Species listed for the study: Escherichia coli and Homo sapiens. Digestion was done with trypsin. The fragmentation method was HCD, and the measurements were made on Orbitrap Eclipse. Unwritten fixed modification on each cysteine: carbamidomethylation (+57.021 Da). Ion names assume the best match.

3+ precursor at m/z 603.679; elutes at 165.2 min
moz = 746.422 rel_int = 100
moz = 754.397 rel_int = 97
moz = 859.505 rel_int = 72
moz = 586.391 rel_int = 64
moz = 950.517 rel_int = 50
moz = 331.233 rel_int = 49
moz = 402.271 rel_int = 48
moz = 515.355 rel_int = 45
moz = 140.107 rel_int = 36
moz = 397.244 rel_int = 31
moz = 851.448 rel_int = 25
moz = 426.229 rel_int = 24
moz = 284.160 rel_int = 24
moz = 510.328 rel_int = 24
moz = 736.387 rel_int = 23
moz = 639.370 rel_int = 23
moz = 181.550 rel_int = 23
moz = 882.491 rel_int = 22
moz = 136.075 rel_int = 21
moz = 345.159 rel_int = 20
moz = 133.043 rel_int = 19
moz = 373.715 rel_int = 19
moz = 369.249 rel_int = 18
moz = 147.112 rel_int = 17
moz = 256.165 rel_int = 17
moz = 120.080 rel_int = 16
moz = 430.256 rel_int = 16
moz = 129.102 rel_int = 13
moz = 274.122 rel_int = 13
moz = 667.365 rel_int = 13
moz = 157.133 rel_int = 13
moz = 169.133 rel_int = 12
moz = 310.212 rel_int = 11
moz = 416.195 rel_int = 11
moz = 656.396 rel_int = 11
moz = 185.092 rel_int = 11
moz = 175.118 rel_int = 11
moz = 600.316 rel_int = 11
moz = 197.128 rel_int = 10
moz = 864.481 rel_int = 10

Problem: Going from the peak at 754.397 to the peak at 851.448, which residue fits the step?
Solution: A residue mass of 97.053, that of proline (P), matches the observed gap of 97.051.

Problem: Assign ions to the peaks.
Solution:
746.422  y6
754.397  b7
859.505  y7
586.391  y5
950.517  b9
331.233  y2
402.271  y3
515.355  y4
397.244  b4
851.448  b8
284.160  b3
510.328  b5
736.387  b7-H2O
639.370  b6
345.159  int. LCA
133.043  Imm-C(cam)
373.715  y6++
369.249  a4
147.112  y1
256.165  a3
430.256  y7++
129.102  y1-H2O
274.122  int. LC
667.365  int. PVLLED
169.133  int. PV-CO
310.212  int. PVL
416.195  int. CALA
185.092  b2
197.128  int. PV

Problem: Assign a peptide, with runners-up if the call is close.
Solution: {"SPVLLEDPVLCALAK(+56.03)K": "90%"}

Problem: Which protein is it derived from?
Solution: Aldo-keto reductase family 1 member C1 (AKR1C1, Q04828, Homo sapiens), residues 232 to 247; number of other genes with the same peptide: 3.

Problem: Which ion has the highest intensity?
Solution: The signal at m/z 746.422 corresponds to y6, namely the last 6 residues (CALAKK), charge 1+.

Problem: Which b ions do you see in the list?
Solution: b2, b3, b4, b5, b6, b7, b8 and b9.